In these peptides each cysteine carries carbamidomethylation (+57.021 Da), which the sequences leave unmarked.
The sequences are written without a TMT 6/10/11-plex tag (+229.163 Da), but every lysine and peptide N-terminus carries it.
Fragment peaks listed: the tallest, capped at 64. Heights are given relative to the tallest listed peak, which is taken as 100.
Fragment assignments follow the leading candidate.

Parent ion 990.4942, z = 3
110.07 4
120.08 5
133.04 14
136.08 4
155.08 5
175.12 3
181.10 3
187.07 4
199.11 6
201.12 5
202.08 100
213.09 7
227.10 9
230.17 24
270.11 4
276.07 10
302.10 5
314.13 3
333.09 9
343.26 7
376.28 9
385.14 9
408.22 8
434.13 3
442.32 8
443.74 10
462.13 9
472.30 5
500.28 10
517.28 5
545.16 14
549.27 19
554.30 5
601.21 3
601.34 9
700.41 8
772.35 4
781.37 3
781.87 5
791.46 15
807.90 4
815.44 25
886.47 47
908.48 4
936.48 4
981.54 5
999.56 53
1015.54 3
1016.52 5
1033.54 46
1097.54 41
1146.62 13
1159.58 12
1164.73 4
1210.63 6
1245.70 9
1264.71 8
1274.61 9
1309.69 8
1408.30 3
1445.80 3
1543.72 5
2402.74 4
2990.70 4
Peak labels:
mz,ion
175.12,y1
554.30,y4
1097.54,y9
549.27,y9^2
1210.63,y10
1309.69,y11
472.30,b2
601.34,b3
700.41,b4
815.44,b5
886.47,b6
999.56,b7
1159.58,b8
1274.61,b9
1033.54,y9-CH4SO
517.28,y9-CH4SO^2
1146.62,y10-CH4SO
1245.70,y11-CH4SO
981.54,b7-H2O
1543.72,b12-H2O
302.10,int. DGE
333.09,int. CDG
462.13,int. CDGE
110.07,H immonium
133.04,C(cam) immonium
230.17,cleaved tag
Likeliest peptide: EIEVDAICDGETVVIPGIM[+15.9949]EHIER (strong, 95%)
PTMs: oxidation on M19 | Elemental formula: C124[13C]4H210N31[15N]O44S2 | Calculated mass: 2968.4725 Da | Error: -3.9 ppm | Bond coverage: 13 of 23 | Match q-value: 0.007

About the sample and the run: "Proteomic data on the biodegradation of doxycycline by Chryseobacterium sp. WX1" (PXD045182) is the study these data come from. Sample species: Chryseobacterium sp. P567. Sample details: strain: WX1; material: cells; time: 24 h; medium: doxycycline degradation medium. Enzyme: trypsin. Which instrument and fragmentation? Orbitrap Exploris 480 and HCD.